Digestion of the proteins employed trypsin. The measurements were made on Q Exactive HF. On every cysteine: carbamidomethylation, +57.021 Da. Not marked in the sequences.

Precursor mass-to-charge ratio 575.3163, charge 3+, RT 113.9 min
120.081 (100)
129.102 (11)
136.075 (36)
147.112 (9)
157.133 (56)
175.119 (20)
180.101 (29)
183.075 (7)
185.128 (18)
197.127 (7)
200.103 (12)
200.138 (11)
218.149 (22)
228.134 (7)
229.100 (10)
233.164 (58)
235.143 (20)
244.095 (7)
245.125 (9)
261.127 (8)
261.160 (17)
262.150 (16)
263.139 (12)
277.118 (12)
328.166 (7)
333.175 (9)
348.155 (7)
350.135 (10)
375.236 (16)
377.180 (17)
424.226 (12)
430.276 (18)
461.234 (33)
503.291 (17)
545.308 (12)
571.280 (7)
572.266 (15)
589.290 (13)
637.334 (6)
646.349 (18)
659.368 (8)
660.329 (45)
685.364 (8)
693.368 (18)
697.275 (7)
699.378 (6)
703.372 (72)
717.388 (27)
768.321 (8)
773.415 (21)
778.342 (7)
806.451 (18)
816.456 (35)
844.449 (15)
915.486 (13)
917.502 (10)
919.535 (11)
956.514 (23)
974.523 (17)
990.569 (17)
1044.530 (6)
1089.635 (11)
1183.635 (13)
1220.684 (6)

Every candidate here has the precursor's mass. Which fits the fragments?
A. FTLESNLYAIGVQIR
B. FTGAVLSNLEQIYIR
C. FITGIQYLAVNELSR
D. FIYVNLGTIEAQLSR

Select D (FIYVNLGTIEAQLSR). Tally of matched b and y ions: 2 for A, 2 for B, 6 for C and 11 for D.

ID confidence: confident
Ion assignments:
175.119,y1 +R
262.150,y2 +S
375.236,y3 +L
503.291,y4 +Q
703.372,y6 +EA
816.456,y7 +I
917.502,y8 +T
974.523,y9 +G
261.160,b2 +FI
424.226,b3 +Y
637.334,b5 +VN
245.125,y2-NH3
685.364,y6-H2O
956.514,y9-H2O
1183.635,y11-H2O
233.164,a2
200.103,int AQ
200.138,int NL-CO
228.134,int NL
235.143,int YV-CO
263.139,int YV
377.180,int YVN
120.081,imm(F)
136.075,imm(Y)
Further peaks fit a co-eluting peptide: IM[Oxidation]FPMVALLNEFRK, 3+, precursor 575.65. Ions: y1 147.112, b2 261.127, y5 693.368, y6 806.451, y7 919.535, y8 990.569, y9 1089.635, y10 1220.684